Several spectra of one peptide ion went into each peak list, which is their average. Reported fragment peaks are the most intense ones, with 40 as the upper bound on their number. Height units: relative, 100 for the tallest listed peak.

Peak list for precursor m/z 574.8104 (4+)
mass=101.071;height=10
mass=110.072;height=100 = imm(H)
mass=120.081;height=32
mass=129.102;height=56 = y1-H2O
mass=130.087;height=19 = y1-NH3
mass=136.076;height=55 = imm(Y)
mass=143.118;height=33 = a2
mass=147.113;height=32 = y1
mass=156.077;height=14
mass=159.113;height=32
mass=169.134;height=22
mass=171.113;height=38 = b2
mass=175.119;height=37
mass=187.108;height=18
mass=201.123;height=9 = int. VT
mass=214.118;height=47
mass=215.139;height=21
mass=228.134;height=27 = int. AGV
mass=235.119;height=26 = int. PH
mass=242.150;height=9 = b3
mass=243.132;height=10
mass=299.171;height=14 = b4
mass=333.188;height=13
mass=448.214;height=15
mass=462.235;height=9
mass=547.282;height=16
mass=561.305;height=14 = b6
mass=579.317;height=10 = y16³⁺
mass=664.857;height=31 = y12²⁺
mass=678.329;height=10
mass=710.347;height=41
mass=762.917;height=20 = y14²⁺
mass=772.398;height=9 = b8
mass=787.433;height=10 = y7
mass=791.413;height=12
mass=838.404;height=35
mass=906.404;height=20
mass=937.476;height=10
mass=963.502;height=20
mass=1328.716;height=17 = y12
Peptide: VAAGVYPNPVPHAHVVTTTTHK [probable]
PTMs: none | Chemical formula: C104H162N30O29 | Calculated mass: 2295.2124 Da | Intensity explained: 54% | Backbone bonds with an ion: 8 of 21

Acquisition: The sample was sourced from Escherichia coli. Note that fragmentation was by HCD.